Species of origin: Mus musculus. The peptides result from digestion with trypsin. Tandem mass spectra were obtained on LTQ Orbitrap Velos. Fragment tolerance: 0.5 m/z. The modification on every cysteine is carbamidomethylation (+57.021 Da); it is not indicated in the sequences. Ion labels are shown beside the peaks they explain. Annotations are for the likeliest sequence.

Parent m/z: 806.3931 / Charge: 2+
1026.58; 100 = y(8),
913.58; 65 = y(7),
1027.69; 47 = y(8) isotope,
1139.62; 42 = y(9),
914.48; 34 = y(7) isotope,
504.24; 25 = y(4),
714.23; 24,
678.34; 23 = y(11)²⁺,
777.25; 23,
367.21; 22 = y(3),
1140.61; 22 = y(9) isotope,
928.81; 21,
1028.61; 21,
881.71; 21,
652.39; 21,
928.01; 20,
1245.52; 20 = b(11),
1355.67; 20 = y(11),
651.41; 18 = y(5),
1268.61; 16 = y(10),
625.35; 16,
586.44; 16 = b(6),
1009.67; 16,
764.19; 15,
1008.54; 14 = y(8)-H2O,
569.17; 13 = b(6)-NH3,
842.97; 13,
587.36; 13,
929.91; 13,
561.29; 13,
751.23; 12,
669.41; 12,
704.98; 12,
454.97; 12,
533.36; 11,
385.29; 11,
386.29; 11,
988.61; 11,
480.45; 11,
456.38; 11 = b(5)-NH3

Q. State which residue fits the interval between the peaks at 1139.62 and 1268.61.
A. Difference 128.99, in line with glutamate (E) (residue mass 129.04).

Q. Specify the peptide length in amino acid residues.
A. The peptide has 14 residues.

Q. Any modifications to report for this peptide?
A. None to report.

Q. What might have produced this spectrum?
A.
1. ANASEILDFFHGYK, probability 99%

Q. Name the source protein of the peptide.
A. RNA-binding protein 12B-A (Rbm12b1, Q80YR9), residues 771 to 784.

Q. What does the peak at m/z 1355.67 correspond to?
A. What appears at m/z 1355.67 is y(11), namely the last 11 residues (SEILDFFHGYK), charge 1+.

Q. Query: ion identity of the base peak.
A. mz=1026.58; ion=y(8); description=the last 8 residues (LDFFHGYK), charge 1+